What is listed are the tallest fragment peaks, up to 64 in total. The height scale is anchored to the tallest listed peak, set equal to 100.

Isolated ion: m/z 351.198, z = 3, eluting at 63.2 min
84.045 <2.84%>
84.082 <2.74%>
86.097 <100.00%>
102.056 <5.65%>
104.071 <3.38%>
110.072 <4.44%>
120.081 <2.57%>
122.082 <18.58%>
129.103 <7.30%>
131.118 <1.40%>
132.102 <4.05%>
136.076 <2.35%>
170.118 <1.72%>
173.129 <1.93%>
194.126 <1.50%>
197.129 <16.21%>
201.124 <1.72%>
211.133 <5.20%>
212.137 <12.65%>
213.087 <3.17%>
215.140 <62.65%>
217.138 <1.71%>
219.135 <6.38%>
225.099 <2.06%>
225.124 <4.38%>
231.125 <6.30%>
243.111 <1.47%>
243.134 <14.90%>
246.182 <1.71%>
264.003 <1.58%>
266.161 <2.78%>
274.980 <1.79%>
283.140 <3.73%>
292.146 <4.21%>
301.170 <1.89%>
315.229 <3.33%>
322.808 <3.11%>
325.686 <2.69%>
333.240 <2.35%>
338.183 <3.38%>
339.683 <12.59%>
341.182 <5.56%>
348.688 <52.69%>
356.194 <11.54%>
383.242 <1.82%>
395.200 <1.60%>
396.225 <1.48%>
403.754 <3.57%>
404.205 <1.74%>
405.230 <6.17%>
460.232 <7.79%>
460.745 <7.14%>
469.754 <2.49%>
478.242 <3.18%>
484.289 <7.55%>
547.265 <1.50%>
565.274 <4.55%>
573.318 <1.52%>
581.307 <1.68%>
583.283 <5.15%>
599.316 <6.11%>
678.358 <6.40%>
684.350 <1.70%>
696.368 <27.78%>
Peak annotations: Imm-E-H2O 84.045; Imm-K-NH3 84.082; Imm-L/I 86.097; Imm-E 102.056; Imm-H 110.072; y_1 132.102; y_2-H2O 201.124; internal PD 213.087; a_2 215.140; y_2 219.135; internal HS 225.099; b_2-H2O 225.124; b_2 243.134; internal KH 266.161; y_3-H2O 338.183; y_6-H2O++ 339.683; internal PDK 341.182; y_6++ 348.688; y_3 356.194; y_7-H2O++ 396.225; y_7++ 405.230; b_8++ 460.745; y_8++ 469.754; internal PDKH 478.242; y_4 484.289; internal PDKHS 565.274; y_5-H2O 581.307; y_5 599.316; y_6-H2O 678.358; y_6 696.368
Proposed peptides:
1. LELPDKHSL, 99%
PTMs: none; Molecular formula: C47H78N12O15; Bond coverage: 8 of 8; Residues whose order the peaks leave open: none

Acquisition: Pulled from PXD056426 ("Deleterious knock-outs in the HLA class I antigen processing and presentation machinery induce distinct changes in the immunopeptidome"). The sample analysed here came from Homo sapiens. The sample: strain: HAP1; material: cultured cells; extract: HLA class I immunopeptides (W6/32 immunoprecipitation). Data were acquired on peptides that had not been treated with a protease. The instrument was Q Exactive HF, and the fragmentation method was HCD.